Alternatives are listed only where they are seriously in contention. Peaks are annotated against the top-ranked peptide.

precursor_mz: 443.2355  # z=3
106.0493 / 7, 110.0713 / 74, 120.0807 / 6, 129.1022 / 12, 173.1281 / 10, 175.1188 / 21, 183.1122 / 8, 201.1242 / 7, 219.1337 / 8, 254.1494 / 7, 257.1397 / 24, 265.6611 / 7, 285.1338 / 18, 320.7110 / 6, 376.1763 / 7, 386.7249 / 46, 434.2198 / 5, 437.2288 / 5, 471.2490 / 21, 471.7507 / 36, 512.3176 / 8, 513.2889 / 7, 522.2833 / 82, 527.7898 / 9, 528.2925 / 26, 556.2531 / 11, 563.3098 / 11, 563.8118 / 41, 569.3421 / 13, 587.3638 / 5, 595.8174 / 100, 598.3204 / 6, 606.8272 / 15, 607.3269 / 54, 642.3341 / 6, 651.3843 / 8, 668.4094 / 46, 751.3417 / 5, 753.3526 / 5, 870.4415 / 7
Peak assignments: 595.8174 y10^2+, 522.2833 y9^2+, 110.0713 immonium H, 386.7249 y6^2+, 257.1397 a2, 175.1188 y1, 285.1338 b2, 556.2531 b5, 265.6611 y4^2+, 870.4415 y7-NH3, 513.2889 y4-NH3, 642.3341 y5-NH3, 120.0807 immonium F, 437.2288 parent-H2O^3+
Proposed sequence: HFGVDLEQARR
Posterior probability: 0.99
Other possibilities: -
Mods: none; Calculated mass: 1326.6793 Da; Intensity explained: 52%; Cleavages seen: 5 of 10; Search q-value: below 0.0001; From protein: ATPase AAA-2 domain protein (Amuc_0059, B2ULB6); Protein positions: 126-136

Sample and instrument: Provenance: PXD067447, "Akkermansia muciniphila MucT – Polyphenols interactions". Organism: Akkermansia muciniphila ATCC BAA-835. Experimental condition: strain: MucT (ATCC BAA-835); material: cells; medium: basal medium; treatment: vehicle control; time: 12 h. The protease used was trypsin. Fragmentation was carried out by HCD, with Orbitrap Exploris 480 as the instrument.